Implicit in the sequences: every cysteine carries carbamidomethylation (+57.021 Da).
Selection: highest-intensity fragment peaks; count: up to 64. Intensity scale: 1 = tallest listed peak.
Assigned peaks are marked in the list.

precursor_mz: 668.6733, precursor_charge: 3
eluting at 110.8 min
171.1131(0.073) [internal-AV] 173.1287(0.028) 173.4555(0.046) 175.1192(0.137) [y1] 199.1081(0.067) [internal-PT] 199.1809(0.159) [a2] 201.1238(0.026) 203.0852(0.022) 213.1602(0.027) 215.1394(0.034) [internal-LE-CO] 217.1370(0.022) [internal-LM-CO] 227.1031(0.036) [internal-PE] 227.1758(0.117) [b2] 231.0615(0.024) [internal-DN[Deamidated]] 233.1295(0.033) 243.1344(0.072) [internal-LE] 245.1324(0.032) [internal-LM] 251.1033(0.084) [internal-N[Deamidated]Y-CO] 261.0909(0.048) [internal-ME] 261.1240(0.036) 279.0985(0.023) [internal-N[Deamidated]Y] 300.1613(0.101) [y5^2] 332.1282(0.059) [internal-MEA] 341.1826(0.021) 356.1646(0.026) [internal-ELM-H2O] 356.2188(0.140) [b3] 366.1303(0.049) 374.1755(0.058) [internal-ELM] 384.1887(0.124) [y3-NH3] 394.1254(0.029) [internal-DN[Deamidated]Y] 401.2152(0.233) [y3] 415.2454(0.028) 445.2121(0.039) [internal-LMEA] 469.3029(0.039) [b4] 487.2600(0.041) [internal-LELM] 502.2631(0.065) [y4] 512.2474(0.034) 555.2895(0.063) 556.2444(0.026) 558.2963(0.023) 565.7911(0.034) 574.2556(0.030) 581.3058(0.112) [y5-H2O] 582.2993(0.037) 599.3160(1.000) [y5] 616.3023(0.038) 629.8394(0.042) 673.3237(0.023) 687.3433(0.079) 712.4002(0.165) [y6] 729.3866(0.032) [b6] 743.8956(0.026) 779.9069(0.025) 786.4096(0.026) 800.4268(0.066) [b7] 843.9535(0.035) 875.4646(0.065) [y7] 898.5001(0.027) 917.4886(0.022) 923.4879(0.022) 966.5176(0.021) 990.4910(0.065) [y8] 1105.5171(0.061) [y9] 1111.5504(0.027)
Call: ILELMEAVDN[Deamidated]YIPTPER
Est. probability: 99%
Other candidates: none
Modifications: deamidation on N10
Theoretical neutral mass: 2002.9921 Da
Mass error: +3.0 ppm
Bond coverage: 13 of 16
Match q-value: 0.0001
Protein: Elongation factor Tu (tuf, Q8R603)
Protein positions: 189-205
Order not fixed by the main ion series: M5-E6, P15-E16

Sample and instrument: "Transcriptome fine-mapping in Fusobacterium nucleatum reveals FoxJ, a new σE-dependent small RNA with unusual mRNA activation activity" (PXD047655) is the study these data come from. Biological source: Fusobacterium nucleatum subsp. nucleatum ATCC 23726. Conditions of this sample: strain: ATCC 23726; material: cells; genome: NZ_CP028109.1. The proteins were cleaved with trypsin. Precursors were fragmented using HCD; instrument: Orbitrap Fusion.